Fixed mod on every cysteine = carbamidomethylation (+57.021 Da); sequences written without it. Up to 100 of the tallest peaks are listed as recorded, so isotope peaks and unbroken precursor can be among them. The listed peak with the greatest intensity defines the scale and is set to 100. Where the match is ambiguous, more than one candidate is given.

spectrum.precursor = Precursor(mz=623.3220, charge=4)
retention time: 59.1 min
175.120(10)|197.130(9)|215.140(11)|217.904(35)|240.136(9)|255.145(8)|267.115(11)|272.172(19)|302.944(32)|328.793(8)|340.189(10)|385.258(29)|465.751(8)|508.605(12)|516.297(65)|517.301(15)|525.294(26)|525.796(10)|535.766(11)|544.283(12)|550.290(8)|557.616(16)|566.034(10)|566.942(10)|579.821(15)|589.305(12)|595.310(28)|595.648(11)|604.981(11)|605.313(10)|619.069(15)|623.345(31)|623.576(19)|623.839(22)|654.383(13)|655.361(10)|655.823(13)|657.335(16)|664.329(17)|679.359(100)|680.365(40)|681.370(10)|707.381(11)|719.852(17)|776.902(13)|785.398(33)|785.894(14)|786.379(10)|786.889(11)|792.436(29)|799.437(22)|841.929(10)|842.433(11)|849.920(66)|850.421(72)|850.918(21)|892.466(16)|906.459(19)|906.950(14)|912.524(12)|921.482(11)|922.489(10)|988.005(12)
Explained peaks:
- 175.120: y1
- 255.145: y2-NH3
- 272.172: y2
- 340.189: y5²⁺
- 385.258: y3
- 516.297: y4
- 517.301: y4 iso1
- 535.766: b8²⁺
- 566.942: b13³⁺
- 619.069: prec-NH3⁴⁺
- 655.823: b10-NH3²⁺
- 664.329: b10²⁺
- 679.359: y5
- 680.365: y5 iso1
- 681.370: y5 iso2
- 785.398: b12²⁺
- 785.894: b12²⁺ iso1
- 786.379: b6
- 792.436: y6
- 849.920: b13²⁺
- 850.421: b13²⁺ iso1
- 850.918: b13²⁺ iso2
- 906.459: b14²⁺
- 921.482: y7
- 922.489: y7 iso1
- 988.005: b15²⁺
Ranking: {"RLEEEERQKELEEIYMLPR": "99%"}
Monoisotopic mass: 2489.2584 Da
Share of listed intensity explained: 55%
Cleavages seen: 10 of 18
Source protein: Chromodomain-helicase-DNA-binding protein 1 (CHD1, O14646)
Taxon: Homo sapiens
Neutral mass: 2489.259 Da

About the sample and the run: Origin (species): Homo sapiens. Sample conditions: strain: HEK293; material: cells; extract: FLAG immunoprecipitation. Peptides were generated by digestion with trypsin. Spectra from Q Exactive HF, fragmentation method HCD.